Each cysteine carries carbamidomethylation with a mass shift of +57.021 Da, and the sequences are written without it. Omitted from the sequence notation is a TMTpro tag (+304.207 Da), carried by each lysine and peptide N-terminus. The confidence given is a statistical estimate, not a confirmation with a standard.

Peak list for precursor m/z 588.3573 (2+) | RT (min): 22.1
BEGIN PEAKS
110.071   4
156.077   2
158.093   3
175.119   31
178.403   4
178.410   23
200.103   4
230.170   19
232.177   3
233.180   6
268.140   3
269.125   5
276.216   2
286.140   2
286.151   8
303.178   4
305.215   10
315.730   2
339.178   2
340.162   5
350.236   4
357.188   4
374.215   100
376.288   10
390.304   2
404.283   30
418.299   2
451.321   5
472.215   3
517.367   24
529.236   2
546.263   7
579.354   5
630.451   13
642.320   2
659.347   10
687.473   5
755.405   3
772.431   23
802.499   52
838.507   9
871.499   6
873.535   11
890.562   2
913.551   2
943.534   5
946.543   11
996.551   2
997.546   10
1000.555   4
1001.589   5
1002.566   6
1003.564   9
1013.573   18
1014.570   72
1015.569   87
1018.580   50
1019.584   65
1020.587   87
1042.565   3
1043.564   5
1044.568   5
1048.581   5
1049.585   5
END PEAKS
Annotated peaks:
158.09: y1-NH3
175.12: y1
286.14: int(LGD)
286.15: y2-NH3
303.18: y2
305.22: intact tag
357.19: y3-NH3
374.22: y3
376.29: a1
404.28: b1
472.22: y4-NH3
517.37: b2
529.24: y5-NH3
546.26: y5
579.35: precursor-H2O(2+)
630.45: b3
642.32: y6-NH3
659.35: y6
687.47: b4
755.41: y7-NH3
772.43: y7
802.50: b5
873.54: b6
1001.59: b7
Peptide: VLLGDAQR, 0.99
Modified residues: only the fixed ones
Chemical formula: C45[13C]7H91N13[15N]2O15
Mass error: +0.5 ppm
Share of listed intensity explained: 39%
Cleavages seen: 7 of 7
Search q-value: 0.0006
Source protein: Spermatogenesis-associated protein 2-like protein (SPATA2L, Q8IUW3)
Protein positions: 396-403
Neutral mass: 1174.700 Da
Residues whose order the peaks leave open: none

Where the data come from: This sample is of Homo sapiens origin. The sample: strain: HCT116; material: cell lysate; extract: soluble fraction after 48-58 °C heat gradient; multiplexed treatments: water control, O-acetyl-ADP-ribose, ADP-ribose, nicotinamide, NAD, AMP (1 mM each). Digest: trypsin. Setup: Orbitrap Fusion Lumos, HCD.